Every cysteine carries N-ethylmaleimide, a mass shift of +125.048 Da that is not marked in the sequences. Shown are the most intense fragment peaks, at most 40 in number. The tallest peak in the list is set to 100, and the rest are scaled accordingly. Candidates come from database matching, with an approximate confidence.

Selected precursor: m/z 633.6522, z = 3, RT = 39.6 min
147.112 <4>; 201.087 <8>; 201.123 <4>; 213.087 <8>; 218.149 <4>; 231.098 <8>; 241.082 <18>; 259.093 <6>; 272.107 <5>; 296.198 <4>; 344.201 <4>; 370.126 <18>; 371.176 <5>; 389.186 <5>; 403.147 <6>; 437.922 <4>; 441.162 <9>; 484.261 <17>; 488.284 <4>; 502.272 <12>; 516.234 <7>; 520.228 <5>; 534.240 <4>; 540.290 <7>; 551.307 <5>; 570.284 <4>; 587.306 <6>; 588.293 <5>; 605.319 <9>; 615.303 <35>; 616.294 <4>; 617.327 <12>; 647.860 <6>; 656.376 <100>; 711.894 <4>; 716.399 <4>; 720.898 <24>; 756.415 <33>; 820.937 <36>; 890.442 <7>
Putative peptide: EEEAEPIRQTVEAAQAK (99%)
Modifications: none; Formula: C79H131N23O31; Explained intensity: 65%; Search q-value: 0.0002
Peak annotations:
147.112	y1
201.087	int. EA
201.123	y2-NH3
218.149	y2
231.098	a2
241.082	b2-H2O
259.093	b2
370.126	b3-H2O
441.162	b4-H2O
488.284	y5
551.307	y10^2+
617.327	y6
647.860	y12-NH3^2+
656.376	y12^2+
711.894	y13-H2O^2+
716.399	y7
720.898	y13^2+
756.415	y14^2+
820.937	y15^2+

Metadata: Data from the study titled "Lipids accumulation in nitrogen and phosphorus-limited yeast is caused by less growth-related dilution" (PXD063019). Organisms in this study: Yarrowia lipolytica and Rhodotorula toruloides. Experimental condition: strain: IFO0880; material: cells; method: label-free data-dependent acquisition, Orbitrap Fusion Lumos. Peptides were produced with trypsin as the protease. The data were collected using HCD fragmentation.